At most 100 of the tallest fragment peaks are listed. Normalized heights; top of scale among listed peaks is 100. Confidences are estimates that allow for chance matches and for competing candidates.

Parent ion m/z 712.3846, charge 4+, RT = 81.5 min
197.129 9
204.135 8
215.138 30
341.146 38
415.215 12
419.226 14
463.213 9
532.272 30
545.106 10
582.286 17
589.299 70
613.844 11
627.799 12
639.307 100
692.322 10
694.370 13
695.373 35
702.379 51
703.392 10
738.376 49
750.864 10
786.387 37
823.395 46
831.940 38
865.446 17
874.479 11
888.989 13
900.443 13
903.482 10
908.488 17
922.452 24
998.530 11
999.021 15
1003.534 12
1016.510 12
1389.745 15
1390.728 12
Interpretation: TIEAVKGVTVHINQGDIYGIVGYSGAGK [very likely, 90%]
Chemical formula: C127H204N34O40; Calculated mass: 2845.4974 Da; Share of listed intensity explained: 37%; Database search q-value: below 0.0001; Source protein: Methionine import ATP-binding protein MetN (metN, Q93DA2); Taxon: Streptococcus mutans; Observed mass: 2845.509 Da; Order not shown by the fragments: T1-I2, E3-A4, V5-D16, I17-Y18, S24-A26, G27-K28
Fragment assignments: 639.307 is y7; 738.376 is y8; 831.940 is b16²⁺; 215.138 is b2; 908.488 is y10; 582.286 is y6; 419.226 is y5; 1016.510 is y20-NH3²⁺; 415.215 is b4; 998.530 is b19²⁺; 197.129 is b2-H2O; 204.135 is y2

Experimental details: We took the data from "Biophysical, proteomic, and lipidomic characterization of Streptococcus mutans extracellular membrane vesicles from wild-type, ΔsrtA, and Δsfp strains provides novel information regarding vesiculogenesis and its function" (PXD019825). Organism: Streptococcus mutans serotype C. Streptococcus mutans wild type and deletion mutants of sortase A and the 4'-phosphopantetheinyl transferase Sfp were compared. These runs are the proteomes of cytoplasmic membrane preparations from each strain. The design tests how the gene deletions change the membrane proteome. The sample: material: cytoplasmic membrane; medium: Terleckyj defined medium; genotype: srtA deletion. Peptides were generated by digestion with trypsin. These spectra were measured on Q Exactive HF.